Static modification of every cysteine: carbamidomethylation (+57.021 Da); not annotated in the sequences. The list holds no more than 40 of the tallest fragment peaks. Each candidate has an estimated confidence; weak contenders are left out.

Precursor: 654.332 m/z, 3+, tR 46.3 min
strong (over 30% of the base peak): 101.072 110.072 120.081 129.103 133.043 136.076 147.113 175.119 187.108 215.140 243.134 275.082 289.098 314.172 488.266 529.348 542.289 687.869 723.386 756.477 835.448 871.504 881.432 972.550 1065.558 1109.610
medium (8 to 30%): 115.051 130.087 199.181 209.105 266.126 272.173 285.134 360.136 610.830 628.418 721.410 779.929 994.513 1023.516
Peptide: (+43.01)-ACQLAHQHTDQVIQLR
Estimated probability: 0.99
Modifications: carbamylation on the N-terminus; Elemental formula: C81H133N29O26S; Explained intensity: 45%; Precursor neutral mass: 1959.974 Da
Labelled peaks: 101.07 is imm Q; 110.07 is imm H; 115.05 is b1; 133.04 is imm C(cam); 175.12 is y1; 275.08 is b2; 529.35 is y4; 610.83 is y10-NH3^2; 628.42 is y5; 687.87 is y11^2; 723.39 is y12^2; 756.48 is y6; 779.93 is y13^2; 835.45 is y14-NH3^2; 871.50 is y7; 972.55 is y8; 1109.61 is y9
Likely interfering peptide: LEALCFDGVKR (2+, m/z 654.35): 243.13 is b2; 314.17 is b3; 881.43 is y7; 994.51 is y8; 1065.56 is y9

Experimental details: The biological source of the sample is Homo sapiens. Sample conditions: material: liver tissue; method: LC-MS/MS, Q Exactive HF. The digestion used trypsin. Fragmentation type: HCD.